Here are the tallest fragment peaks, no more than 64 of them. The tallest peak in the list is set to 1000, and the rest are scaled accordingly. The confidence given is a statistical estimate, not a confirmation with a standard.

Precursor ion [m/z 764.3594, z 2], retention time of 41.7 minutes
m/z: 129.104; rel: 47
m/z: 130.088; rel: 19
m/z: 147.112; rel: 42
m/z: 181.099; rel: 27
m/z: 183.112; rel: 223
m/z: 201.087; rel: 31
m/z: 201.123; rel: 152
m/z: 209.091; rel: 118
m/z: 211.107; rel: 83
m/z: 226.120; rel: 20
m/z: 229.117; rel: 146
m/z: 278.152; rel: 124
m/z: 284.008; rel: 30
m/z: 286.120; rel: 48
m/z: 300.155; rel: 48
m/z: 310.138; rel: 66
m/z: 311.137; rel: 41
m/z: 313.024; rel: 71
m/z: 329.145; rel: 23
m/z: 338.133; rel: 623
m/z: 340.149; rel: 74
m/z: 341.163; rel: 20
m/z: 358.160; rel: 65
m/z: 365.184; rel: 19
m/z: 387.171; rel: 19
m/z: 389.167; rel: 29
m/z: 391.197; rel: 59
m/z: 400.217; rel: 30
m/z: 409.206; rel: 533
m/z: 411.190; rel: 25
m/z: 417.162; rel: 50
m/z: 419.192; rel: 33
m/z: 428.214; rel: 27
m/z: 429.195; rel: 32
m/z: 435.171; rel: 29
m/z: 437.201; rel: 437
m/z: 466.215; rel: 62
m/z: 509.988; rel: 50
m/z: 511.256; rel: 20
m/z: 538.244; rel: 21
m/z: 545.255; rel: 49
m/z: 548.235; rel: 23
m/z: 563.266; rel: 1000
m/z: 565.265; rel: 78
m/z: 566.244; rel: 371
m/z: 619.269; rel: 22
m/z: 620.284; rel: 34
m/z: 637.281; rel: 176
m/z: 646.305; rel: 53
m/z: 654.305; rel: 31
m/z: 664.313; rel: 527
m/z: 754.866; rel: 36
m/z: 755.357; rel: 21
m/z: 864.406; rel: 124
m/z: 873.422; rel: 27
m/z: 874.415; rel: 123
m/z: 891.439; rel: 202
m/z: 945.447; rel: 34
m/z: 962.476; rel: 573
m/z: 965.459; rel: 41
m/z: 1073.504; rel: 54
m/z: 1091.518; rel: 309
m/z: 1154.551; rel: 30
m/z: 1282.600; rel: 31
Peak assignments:
129.104 → y1-18
130.088 → y1-17
147.112 → y1
181.099 → a2
183.112 → int. VT-18
201.087 → int. EA
201.123 → int. VT
209.091 → b2
211.107 → int. EV-18
229.117 → int. EV
278.152 → y2
286.120 → int. PGM
300.155 → int. VEA
310.138 → a3
311.137 → int. EAQ-18
329.145 → int. EAQ
338.133 → b3
340.149 → int. EVE-18
358.160 → int. EVE
387.171 → int. TPGM
400.217 → int. AQVT
409.206 → a4
417.162 → int. PGMM
419.192 → b4-18
428.214 → int. VEAQ
429.195 → int. EVEA
437.201 → b4
466.215 → y4
548.235 → b5-18
563.266 → y5
566.244 → b5
619.269 → b6-18
637.281 → b6
646.305 → y6-18
654.305 → int. PEVEAQ
664.313 → y6
755.357 → precursor-18^2+
864.406 → b8
873.422 → y8-18
874.415 → y8-17
891.439 → y8
945.447 → y9-17
962.476 → y9
965.459 → b9
1073.504 → y10-18
1091.518 → y10
Suggested sequence: [Gln->pyro-Glu]-QPEVEAQVTPGMMK, 99%
Mods: cyclisation to pyroglutamate on the N-terminus
Formula: C65H106N16O22S2
Monoisotopic mass: 1526.7109 Da
Share of listed intensity explained: 91%
Backbone bonds with an ion: 10 of 13
Protein match: Thioredoxin domain-containing protein 3 (NME8, Q8N427)
Protein's organism: Homo sapiens

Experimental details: The sample was obtained from Homo sapiens. Spectra were acquired by HCD fragmentation.